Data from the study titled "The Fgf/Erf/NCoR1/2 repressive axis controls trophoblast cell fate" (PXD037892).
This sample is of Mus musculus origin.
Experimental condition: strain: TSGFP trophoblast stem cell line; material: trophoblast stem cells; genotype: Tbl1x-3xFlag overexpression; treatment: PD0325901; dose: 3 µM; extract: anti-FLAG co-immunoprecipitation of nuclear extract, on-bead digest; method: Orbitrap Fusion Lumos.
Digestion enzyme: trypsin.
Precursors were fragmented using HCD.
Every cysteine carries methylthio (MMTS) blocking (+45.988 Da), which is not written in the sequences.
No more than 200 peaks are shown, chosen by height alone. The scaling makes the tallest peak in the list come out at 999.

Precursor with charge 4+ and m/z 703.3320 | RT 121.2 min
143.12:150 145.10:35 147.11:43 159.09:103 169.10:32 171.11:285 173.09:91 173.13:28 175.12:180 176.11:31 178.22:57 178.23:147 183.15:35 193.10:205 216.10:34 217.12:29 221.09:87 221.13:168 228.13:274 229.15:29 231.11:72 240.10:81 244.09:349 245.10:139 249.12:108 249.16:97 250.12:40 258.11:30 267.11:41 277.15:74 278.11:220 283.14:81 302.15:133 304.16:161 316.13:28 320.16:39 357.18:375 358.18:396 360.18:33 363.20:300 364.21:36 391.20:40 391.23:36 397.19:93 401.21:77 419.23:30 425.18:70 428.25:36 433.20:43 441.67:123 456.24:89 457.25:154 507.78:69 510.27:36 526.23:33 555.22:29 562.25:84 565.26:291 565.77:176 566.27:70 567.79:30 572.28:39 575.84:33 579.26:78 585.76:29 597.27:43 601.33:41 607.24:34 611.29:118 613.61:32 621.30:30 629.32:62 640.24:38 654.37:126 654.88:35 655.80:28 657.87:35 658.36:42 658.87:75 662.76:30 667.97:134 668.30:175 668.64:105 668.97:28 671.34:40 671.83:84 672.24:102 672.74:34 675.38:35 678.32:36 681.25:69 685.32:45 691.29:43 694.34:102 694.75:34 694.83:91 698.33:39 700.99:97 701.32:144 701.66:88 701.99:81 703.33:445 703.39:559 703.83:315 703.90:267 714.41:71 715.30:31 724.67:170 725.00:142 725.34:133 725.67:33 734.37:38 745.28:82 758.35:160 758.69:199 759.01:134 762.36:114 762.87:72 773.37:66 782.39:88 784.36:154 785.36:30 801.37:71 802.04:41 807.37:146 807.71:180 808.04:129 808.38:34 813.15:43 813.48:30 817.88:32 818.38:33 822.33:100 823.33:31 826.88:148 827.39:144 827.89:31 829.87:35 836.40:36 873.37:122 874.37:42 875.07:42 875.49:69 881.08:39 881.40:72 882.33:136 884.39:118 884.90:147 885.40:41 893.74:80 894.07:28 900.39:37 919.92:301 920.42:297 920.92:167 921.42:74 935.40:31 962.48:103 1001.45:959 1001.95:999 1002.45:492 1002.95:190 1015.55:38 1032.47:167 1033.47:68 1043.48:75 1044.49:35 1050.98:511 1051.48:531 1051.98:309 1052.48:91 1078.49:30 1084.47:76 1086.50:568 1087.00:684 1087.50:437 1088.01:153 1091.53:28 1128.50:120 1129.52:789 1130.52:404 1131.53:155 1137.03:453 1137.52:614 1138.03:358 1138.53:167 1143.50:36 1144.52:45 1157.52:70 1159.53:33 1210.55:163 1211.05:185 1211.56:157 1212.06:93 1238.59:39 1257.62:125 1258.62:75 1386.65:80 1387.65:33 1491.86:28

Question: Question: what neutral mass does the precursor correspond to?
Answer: 2809.299 Da, calculated as (m/z − 1.00728) × 4.

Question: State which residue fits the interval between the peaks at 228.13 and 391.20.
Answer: It works out to 163.07, which fits tyrosine (Y) (residue mass 163.06).

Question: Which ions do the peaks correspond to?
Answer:
  175.12 y1
  304.16 y2
  433.20 y3
  562.25 y4
  691.29 y5
  822.33 y6
  1032.47 y8
  1129.52 y9
  565.26 y9++
  1257.62 y10
  629.32 y10++
  1386.65 y11
  762.36 y12++
  826.88 y13++
  884.39 y14++
  919.92 y15++
  613.61 y15+++
  1001.45 y16++
  667.97 y16+++
  1050.98 y17++
  700.99 y17+++
  1086.50 y18++
  724.67 y18+++
  1137.03 y19++
  758.35 y19+++
  1210.55 y20++
  807.37 y20+++
  171.11 b2
  228.13 b3
  391.20 b4
  685.32 y11-NH3++
  817.88 y13-H2O++
  1128.50 y19-NH3++
  621.30 b6-H2O
  143.12 a2
  363.20 a4
  703.33 parent++++
  145.10 int. TA-CO
  173.09 int. TA
  193.10 int. GY-CO
  221.09 int. GY
  221.13 int. FT-CO
  231.11 int. FT-H2O
  249.12 int. FT
  267.11 int. EH
  278.11 int. GGY
  302.15 int. FTA-H2O
  320.16 int. FTA
  419.23 int. FTAV
  425.18 int. GGYF
  364.21 a4 13C
  565.77 y9++ 13C
  566.27 y9++ 13C2
  668.30 y16+++ 13C
  668.64 y16+++ 13C2
  668.97 y16+++ 13C3
  701.32 y17+++ 13C
  701.66 y17+++ 13C2
  701.99 y17+++ 13C3
  725.00 y18+++ 13C
  725.34 y18+++ 13C2
  725.67 y18+++ 13C3
  758.69 y19+++ 13C
  762.87 y12++ 13C
  807.71 y20+++ 13C
  808.04 y20+++ 13C2
  808.38 y20+++ 13C3
  818.38 y13-H2O++ 13C
  823.33 y6 13C
  827.39 y13++ 13C
  827.89 y13++ 13C2
  884.90 y14++ 13C
  885.40 y14++ 13C2
  920.42 y15++ 13C
  920.92 y15++ 13C2
  921.42 y15++ 13C3
  1001.95 y16++ 13C
  1002.45 y16++ 13C2
  1002.95 y16++ 13C3
  1033.47 y8 13C
  1051.48 y17++ 13C
  1051.98 y17++ 13C2
  1052.48 y17++ 13C3
  1087.00 y18++ 13C
  1087.50 y18++ 13C2
  1088.01 y18++ 13C3
  1130.52 y9 13C
  1131.53 y9 13C2
  1137.52 y19++ 13C
  1138.03 y19++ 13C2
  1138.53 y19++ 13C3
  1211.05 y20++ 13C
  1211.56 y20++ 13C2
  1212.06 y20++ 13C3
  1258.62 y10 13C
  1387.65 y11 13C

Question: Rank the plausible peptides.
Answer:
  LGGYFTAVYADEHEKPPLMEEEER, 99%

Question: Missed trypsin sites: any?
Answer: Zero missed sites.

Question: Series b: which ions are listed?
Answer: b2, b3 and b4.

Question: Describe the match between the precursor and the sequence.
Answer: m/z calculated: 703.3299. Resulting error: +3.0 ppm.